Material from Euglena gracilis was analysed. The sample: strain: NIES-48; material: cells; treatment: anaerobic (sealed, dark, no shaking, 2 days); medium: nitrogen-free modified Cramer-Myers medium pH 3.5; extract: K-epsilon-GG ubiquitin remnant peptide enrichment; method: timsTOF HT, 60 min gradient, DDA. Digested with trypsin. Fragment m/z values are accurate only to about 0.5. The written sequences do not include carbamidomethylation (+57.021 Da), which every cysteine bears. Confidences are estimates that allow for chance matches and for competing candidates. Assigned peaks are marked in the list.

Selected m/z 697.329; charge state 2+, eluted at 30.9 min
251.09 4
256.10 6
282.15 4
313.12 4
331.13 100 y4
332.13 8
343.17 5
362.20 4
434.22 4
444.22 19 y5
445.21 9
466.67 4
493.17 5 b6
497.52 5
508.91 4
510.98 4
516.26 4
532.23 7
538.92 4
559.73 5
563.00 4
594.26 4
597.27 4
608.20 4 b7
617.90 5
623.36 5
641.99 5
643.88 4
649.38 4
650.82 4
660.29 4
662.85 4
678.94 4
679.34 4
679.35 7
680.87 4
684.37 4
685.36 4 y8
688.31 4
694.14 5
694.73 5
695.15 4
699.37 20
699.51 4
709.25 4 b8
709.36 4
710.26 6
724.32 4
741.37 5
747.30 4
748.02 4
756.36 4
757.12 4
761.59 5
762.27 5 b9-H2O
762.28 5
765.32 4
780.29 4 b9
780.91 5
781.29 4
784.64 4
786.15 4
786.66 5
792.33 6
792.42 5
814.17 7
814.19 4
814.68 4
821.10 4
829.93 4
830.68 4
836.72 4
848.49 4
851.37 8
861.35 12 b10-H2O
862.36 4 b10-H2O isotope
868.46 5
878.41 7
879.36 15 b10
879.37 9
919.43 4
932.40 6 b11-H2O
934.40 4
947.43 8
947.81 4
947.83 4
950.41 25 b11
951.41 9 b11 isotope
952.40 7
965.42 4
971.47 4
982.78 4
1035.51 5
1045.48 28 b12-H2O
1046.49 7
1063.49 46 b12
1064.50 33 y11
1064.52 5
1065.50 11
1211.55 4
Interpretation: GGASGYDTAVALPASG
Confidence: 99%
PTMs: none | Bonds covered: 8 of 15 | From protein: Oxygen-evolving enhancer protein 1, chloroplastic (PSBO, P46483) | Cleavage: one end was not made by the enzyme